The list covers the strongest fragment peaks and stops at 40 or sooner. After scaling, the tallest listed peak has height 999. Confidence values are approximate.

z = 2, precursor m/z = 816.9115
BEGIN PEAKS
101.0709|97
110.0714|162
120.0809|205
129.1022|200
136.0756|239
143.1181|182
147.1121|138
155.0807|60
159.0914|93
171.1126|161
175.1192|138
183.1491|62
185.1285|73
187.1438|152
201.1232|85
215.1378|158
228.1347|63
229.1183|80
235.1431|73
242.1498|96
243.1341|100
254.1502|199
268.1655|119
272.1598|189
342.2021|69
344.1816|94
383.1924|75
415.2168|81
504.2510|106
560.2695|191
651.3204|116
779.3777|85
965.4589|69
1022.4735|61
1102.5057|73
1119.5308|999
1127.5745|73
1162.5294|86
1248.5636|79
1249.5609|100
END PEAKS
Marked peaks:
* 101.0709 = Q immonium
* 120.0809 = F immonium
* 143.1181 = a2
* 155.0807 = int PG
* 159.0914 = W immonium
* 171.1126 = b2
* 175.1192 = y1
* 187.1438 = int TL-CO
* 215.1378 = int TL
* 243.1341 = int LE
* 254.1502 = b3-H2O
* 272.1598 = b3
* 344.1816 = int TLE
* 415.2168 = int ATLE
* 504.2510 = y6
* 560.2695 = y11++
* 651.3204 = y7
* 779.3777 = y8
* 965.4589 = y9
* 1022.4735 = y10
* 1102.5057 = y11-NH3
* 1119.5308 = y11
* 1248.5636 = y12
* 1249.5609 = y12 iso1
Proposed peptide: VATLEPGWQFGSAGGR - 0.99
PTMs: none
Chemical formula: C73H109N21O22
Monoisotopic mass: 1631.8056 Da
Mass error: +1.7 ppm
Intensity explained: 69%
Backbone bonds with an ion: 10 of 15
Protein: Unconventional myosin-XVB (MYO15B, Q96JP2)
Protein positions: 2513-2528
Order taken from the database: V1-A2, G11-G15

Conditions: The specimen is from Homo sapiens. Conditions of this sample: run type: fraction series; strain: MHCC97H; material: cells; health: hepatocellular carcinoma; method: Q Exactive, data-dependent LC-MS/MS. Fragmented by HCD.